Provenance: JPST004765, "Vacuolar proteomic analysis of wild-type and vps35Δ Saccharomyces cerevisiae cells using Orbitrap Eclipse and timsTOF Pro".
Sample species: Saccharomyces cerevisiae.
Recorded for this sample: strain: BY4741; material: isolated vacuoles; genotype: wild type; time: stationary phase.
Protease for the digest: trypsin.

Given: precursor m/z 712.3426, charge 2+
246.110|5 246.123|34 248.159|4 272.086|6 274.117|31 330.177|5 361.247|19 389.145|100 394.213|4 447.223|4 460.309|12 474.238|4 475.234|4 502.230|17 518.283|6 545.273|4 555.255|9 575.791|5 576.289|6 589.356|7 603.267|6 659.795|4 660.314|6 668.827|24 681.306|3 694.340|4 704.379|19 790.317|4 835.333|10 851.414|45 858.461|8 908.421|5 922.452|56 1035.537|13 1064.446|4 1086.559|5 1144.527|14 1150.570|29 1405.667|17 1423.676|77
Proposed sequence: SWDLAM[Oxidation]DEVLTK, 99%
Mods: oxidation on M6; Elemental formula: C62H98N14O22S; Calculated mass: 1422.6701 Da; Bond coverage: 10 of 11; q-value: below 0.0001; Protein's organism: Saccharomyces cerevisiae; Measured neutral mass: 1422.671 Da
Peak assignments: 389.15 (b3), 1423.68 (parent), 922.45 (y8), 851.41 (y7), 246.12 (a2), 274.12 (b2), 1150.57 (y10), 668.83 (y11^2), 361.25 (y3), 704.38 (y6), 502.23 (b4), 1035.54 (y9), 460.31 (y4), 835.33 (b7), 555.26 (b5-18), 858.46 (y8-64), 589.36 (y5), 660.31 (y11-17^2), 518.28 (y9^2), 576.29 (y10^2 isotope), 575.79 (y10^2), 474.24 (a4), 248.16 (y2)